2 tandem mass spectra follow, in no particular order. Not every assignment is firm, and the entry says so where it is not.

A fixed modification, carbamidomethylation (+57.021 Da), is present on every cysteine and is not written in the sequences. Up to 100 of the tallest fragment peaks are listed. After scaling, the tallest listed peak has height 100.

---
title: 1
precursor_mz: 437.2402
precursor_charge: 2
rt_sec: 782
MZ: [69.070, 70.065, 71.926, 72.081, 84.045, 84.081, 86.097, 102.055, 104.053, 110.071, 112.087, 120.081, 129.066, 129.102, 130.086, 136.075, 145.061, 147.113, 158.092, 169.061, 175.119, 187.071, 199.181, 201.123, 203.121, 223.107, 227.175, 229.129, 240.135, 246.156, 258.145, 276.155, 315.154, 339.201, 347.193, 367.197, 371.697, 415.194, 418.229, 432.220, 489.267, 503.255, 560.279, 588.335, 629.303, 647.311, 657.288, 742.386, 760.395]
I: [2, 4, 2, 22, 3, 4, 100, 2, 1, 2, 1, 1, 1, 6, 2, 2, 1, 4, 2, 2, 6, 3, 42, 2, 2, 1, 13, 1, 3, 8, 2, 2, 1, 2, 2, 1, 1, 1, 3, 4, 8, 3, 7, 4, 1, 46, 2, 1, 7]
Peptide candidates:
#1 EGVVAAAEK, fairly high
Stretches of unproven order: E1-G2
Fragment matches: {"147.113": "y1", "276.155": "y2", "347.193": "y3", "418.229": "y4", "489.267": "y5", "588.335": "y6", "187.071": "b2", "129.102": "y1-H2O", "130.086": "y1-NH3", "169.061": "b2-H2O", "367.197": "b4-H2O", "102.055": "a1", "258.145": "a3", "72.081": "imm(V)", "84.045": "imm(E-H2O)", "84.081": "imm(K-NH3)"}
Likely interfering peptide: ILSGAGEAR, 2+, precursor 437.24. Ions: y1 175.119, b2 227.175, y2 246.156, y4 432.220, y5 503.255, y6 560.279, y7 647.311, y8 760.395

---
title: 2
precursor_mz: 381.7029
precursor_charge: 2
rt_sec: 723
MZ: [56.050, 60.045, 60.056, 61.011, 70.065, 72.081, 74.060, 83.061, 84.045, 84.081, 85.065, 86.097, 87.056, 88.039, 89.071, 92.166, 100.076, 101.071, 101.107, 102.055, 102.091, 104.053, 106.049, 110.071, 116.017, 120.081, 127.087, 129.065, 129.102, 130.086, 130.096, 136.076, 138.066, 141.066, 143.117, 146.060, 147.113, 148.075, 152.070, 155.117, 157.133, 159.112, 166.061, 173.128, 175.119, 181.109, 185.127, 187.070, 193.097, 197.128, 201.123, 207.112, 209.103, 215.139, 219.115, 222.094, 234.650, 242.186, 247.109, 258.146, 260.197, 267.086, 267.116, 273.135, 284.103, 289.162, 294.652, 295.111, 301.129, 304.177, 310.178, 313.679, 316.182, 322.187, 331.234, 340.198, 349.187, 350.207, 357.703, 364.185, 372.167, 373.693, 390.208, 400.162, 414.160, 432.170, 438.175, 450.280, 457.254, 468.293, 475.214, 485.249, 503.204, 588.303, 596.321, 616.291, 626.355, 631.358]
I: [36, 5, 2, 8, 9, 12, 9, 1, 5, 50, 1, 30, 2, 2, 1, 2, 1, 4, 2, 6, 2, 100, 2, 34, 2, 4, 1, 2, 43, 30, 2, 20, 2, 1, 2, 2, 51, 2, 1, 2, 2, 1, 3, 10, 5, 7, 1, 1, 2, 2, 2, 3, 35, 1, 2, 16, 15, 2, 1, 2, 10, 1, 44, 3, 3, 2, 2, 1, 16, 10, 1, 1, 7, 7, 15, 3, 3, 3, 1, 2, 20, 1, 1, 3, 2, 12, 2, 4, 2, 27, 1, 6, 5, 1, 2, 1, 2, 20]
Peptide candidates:
#1 TSENALK, low
#2 TGSQEIK, very low
Fragment matches under the best match: {"147.113": "y1", "260.197": "y2", "331.234": "y3", "432.170": "b4", "503.204": "b5", "616.291": "b6", "129.102": "y1-H2O", "130.086": "y1-NH3", "242.186": "y2-H2O", "414.160": "b4-H2O", "74.060": "a1", "475.214": "a5", "60.045": "imm(S)", "84.045": "imm(E-H2O)", "84.081": "imm(K-NH3)", "86.097": "imm(L/I)", "87.056": "imm(N)", "101.107": "imm(K)", "102.055": "imm(E)"}

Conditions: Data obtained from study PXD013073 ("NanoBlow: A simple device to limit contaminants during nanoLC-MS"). Sampled organism(s): Mus musculus. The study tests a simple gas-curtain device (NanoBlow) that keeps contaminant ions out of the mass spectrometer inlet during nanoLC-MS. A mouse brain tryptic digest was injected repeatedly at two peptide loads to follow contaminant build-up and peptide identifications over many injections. Experimental condition: material: brain tryptic digest; dose: 500 ng peptide injected. The peptides result from digestion with trypsin. Spectra from Q Exactive, fragmentation method HCD.